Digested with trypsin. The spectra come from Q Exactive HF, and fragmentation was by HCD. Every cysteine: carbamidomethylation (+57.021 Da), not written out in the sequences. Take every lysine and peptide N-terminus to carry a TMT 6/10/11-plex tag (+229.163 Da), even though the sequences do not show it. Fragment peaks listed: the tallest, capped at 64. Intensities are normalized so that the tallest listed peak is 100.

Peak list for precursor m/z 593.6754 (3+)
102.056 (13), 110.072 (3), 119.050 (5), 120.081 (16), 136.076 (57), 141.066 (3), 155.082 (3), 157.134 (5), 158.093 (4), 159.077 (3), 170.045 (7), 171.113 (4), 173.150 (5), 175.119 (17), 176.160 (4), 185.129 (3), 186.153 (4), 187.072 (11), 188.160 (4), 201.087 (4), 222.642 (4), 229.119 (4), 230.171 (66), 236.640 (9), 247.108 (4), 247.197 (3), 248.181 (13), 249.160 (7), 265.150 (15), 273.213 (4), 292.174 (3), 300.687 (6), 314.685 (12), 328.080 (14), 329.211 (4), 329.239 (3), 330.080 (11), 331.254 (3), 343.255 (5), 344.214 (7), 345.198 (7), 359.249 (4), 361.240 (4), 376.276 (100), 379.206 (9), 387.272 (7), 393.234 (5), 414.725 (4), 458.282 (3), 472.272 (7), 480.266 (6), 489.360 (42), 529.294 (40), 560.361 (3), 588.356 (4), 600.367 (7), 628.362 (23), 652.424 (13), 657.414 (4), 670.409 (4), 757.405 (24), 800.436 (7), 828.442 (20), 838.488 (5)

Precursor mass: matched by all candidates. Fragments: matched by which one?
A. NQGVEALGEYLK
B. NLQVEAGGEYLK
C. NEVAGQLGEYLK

A, namely NQGVEALGEYLK. The matched b and y ions number 10 for A, 5 for B and 6 for C.

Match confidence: almost certain
Ions assigned: {"376.28": "y1", "230.17": "whole tag", "136.08": "Imm-Y", "489.36": "y2", "529.29": "b3", "757.41": "b5", "628.36": "b4", "828.44": "b6", "102.06": "Imm-E", "652.42": "y3", "187.07": "int. GE", "600.37": "a4", "472.27": "b2", "344.21": "b1", "157.13": "int. AL-CO", "838.49": "y5", "171.11": "int. LG", "359.25": "y1-NH3", "229.12": "int. VE", "201.09": "int. EA", "185.13": "int. AL", "159.08": "int. GE-CO"}